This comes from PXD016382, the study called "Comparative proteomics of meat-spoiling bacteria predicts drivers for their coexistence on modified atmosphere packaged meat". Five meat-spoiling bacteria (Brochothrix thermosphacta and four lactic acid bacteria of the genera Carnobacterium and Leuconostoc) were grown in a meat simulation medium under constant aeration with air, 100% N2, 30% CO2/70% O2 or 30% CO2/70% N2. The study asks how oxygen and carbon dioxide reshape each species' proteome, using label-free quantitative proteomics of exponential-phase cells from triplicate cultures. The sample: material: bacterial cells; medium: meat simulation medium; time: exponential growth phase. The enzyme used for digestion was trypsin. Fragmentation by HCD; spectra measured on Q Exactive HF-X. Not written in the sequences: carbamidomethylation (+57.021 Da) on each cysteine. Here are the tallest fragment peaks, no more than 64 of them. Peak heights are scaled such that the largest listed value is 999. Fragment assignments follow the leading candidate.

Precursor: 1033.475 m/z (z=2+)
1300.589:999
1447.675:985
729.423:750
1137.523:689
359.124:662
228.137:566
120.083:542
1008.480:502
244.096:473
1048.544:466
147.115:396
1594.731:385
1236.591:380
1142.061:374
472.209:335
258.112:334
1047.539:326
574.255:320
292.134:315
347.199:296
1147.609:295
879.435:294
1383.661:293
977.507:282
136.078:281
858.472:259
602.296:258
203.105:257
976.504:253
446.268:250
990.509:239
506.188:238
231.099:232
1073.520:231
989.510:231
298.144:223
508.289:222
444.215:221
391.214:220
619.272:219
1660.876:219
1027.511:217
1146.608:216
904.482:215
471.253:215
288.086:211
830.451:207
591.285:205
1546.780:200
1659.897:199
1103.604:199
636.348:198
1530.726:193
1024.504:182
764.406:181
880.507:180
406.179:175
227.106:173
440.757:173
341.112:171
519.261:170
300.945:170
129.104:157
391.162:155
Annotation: 147.115 -> y1+, 508.289 -> y4+, 636.348 -> y5+, 764.406 -> y6+, 879.435 -> y7+, 1008.480 -> y8+, 1137.523 -> y9+, 1300.589 -> y10+, 1594.731 -> y12+, 472.209 -> b5+, 129.104 -> y1-H2O+, 1073.520 -> y9-CH4SO+, 1236.591 -> y10-CH4SO+, 1383.661 -> y11-CH4SO+, 1530.726 -> y12-CH4SO+, 444.215 -> a5+, 244.096 -> int DGA, 288.086 -> int DDG, 359.124 -> int DDGA, 120.083 -> immonium F, 136.078 -> immonium Y
Likeliest peptide: LDDGAFFYEEDQQM[+15.9949]TIK
Confidence: 0.99
Molecular formula: C91H132N20O33S
Calculated mass: 2064.8986 Da
Matched intensity: 40%
Backbone bonds with an ion: 9 of 16
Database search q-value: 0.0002
Protein: Glycine--tRNA ligase beta subunit (glyS, A0AAW8RCC2)
Position in protein: 323-339
Measured neutral mass: 2064.935 Da
Order not shown by the fragments: L1-A5, M14-I16